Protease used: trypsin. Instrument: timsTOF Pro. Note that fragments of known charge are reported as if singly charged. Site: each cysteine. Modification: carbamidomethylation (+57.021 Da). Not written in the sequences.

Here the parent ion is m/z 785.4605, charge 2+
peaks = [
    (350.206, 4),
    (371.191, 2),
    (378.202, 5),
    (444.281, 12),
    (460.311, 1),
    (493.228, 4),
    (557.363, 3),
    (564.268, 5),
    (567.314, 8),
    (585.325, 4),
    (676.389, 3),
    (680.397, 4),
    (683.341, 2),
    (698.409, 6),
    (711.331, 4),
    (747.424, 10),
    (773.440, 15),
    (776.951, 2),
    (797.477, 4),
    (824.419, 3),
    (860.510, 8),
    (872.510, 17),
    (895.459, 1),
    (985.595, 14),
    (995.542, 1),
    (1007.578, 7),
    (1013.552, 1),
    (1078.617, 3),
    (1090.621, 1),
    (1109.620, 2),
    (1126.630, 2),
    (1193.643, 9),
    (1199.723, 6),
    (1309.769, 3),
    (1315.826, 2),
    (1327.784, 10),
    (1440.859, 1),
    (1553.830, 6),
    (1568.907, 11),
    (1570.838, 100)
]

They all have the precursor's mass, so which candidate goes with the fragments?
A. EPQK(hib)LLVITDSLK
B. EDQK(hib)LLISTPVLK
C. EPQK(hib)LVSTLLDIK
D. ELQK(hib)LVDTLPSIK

D. Matched b and y ions stand at 2 for A, 3 for B, 1 for C and 14 for D.

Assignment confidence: 0.90
Fragment ions: y4 (444.28) | y5 (557.36) | y7 (773.44) | y8 (872.51) | y9 (985.60) | y10 (1199.72) | y11 (1327.78) | y12 (1440.86) | b3 (371.19) | b4 (585.33) | b5 (698.41) | b6 (797.48) | b8 (1013.55) | b9 (1126.63) | y11-H2O (1309.77) | b4-H2O (567.31) | b5-H2O (680.40) | b8-H2O (995.54) | parent-NH3²⁺ (776.95)